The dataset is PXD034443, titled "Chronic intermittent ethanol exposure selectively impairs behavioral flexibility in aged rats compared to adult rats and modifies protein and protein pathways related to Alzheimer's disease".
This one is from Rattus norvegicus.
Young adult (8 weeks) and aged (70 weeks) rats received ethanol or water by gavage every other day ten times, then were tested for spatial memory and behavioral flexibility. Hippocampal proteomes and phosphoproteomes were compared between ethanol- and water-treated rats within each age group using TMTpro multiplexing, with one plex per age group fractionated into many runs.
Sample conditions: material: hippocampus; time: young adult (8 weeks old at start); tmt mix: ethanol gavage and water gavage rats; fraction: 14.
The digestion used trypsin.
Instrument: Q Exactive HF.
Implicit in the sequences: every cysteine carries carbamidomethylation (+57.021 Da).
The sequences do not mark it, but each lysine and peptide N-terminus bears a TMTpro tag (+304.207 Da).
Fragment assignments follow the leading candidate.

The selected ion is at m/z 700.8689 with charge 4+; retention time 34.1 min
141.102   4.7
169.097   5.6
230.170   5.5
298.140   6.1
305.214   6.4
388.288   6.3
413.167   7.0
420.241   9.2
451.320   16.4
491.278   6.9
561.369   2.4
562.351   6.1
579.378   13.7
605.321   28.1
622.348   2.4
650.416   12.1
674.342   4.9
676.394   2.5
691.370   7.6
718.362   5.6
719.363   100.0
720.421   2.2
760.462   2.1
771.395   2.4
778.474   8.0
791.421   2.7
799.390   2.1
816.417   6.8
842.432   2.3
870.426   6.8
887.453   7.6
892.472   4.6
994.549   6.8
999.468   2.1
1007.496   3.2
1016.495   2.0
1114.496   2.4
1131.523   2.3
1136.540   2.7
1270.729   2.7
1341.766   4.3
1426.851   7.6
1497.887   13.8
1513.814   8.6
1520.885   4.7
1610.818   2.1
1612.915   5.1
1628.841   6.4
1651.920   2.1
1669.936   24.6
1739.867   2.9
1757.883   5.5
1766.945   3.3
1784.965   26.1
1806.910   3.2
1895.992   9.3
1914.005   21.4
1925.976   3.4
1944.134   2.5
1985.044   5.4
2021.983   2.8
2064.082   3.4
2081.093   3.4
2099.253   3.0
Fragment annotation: 451.320 [y1+], 579.378 [y2+], 650.416 [y3+], 778.474 [y4+], 994.549 [y6+], 1426.851 [y7+], 1497.887 [y8+], 1612.915 [y9+], 1669.936 [y10+], 1784.965 [y11+], 1914.005 [y12+], 1985.044 [y13+], 420.241 [b1+], 491.278 [b2+], 605.321 [b3+], 719.363 [b4+], 816.417 [b5+], 887.453 [b6+], 1016.495 [b7+], 1131.523 [b8+], 1806.910 [b12+], 561.369 [y2-H2O+], 562.351 [y2-NH3+], 760.462 [y4-H2O+], 1651.920 [y10-H2O+], 1766.945 [y11-H2O+], 1895.992 [y12-H2O+], 2064.082 [y14-H2O+], 799.390 [b5-NH3+], 870.426 [b6-NH3+], 999.468 [b7-NH3+], 1114.496 [b8-NH3+], 691.370 [a4+], 141.102 [internal PA-CO], 169.097 [internal PA], 298.140 [internal PAE], 413.167 [internal PAED], 676.394 [internal GDAK], 720.421 [internal DAKT], 305.214 [whole tag]
Likeliest peptide: DANNPAEDGDAKTDQAQK
Estimated probability: 0.99
Modifications: only the fixed ones
Chemical formula: C98[13C]21H193N27[15N]6O43
Precursor mass error: +0.3 ppm
Matched intensity: 81%
Organism: Rattus norvegicus
Measured neutral mass: 2799.446 Da